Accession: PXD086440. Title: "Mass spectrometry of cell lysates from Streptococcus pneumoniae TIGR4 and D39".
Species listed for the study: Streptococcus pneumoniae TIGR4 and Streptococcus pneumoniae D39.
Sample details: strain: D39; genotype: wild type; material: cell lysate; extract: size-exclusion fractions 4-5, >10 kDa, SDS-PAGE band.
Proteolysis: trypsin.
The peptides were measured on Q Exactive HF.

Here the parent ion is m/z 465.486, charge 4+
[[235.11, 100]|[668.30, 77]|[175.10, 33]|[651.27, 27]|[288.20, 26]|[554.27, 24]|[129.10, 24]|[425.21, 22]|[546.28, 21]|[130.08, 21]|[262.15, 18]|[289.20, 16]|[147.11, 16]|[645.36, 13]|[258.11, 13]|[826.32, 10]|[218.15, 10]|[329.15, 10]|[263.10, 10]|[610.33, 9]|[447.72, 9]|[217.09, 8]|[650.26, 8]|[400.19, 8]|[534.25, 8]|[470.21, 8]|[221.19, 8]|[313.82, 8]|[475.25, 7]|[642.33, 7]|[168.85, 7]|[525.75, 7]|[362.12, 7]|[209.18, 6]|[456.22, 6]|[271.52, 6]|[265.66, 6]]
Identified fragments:
| m/z | ion |
|---|---|
| 129.10 | y1-H2O |
| 147.11 | y1 |
| 218.15 | y2 |
| 313.82 | b9^3+ |
| 475.25 | y5 |
| 525.75 | b10-NH3^2+ |
| 534.25 | b10^2+ |
| 546.28 | y6 |
| 645.36 | y7 |
Leading candidate: KYGAHGTSHQFVAGEAAK - probable
PTMs: none | Calculated monoisotopic mass: 1857.9122 Da | From protein: Acetate kinase (ackA, Q04IC8) | Location: 174-191 | Measured neutral mass: 1857.915 Da